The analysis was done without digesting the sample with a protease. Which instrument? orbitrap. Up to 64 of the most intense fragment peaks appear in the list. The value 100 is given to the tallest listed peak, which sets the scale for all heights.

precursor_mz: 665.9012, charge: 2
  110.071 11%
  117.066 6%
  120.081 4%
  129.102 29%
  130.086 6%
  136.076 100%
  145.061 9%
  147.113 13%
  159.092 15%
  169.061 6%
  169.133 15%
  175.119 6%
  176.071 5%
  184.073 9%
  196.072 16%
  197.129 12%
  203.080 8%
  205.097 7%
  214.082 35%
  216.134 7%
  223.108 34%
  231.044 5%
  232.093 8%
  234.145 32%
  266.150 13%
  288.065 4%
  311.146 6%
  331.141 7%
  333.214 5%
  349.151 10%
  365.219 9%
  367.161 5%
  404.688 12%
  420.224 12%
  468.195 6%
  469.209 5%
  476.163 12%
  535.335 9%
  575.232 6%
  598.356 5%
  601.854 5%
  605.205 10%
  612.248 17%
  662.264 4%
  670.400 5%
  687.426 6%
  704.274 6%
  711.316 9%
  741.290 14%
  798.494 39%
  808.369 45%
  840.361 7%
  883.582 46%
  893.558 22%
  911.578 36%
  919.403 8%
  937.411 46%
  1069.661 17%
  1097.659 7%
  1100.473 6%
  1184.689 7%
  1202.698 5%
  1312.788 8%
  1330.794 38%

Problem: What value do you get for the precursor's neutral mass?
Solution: Applying (m/z − 1.00728) × 2 yields 1329.788 Da.

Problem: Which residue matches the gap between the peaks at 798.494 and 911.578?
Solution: A gap of 113.084 fits leucine or isoleucine (L/I), residue mass 113.084.

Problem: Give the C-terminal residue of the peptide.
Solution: Lysine, i.e. K.

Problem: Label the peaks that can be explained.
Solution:
- 147.113: y1+ +K
- 234.145: y2+ +S
- 420.224: y3+ +W
- 1202.698: y11+
- 601.854: y11++
- 670.400: b7+
- 798.494: b8+ +K
- 911.578: b9+ +I
- 1097.659: b10+ +W
- 1184.689: b11+ +S
- 129.102: y1-H2O+
- 130.086: y1-NH3+
- 216.134: y2-H2O+
- 883.582: a9+
- 1069.661: a10+
- 1330.794: p+
- 159.092: imm. W

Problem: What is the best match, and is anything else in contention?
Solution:
#1 KGLRGSAKIWSK, 99%

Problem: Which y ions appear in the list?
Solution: y1, y2, y3 and y11.

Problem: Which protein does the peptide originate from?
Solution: COP9 signalosome complex subunit 7a (COPS7A, Q9UBW8), residues 262 to 273.

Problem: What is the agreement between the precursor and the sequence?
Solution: theoretical_mz=665.9013; error=-0.2 ppm.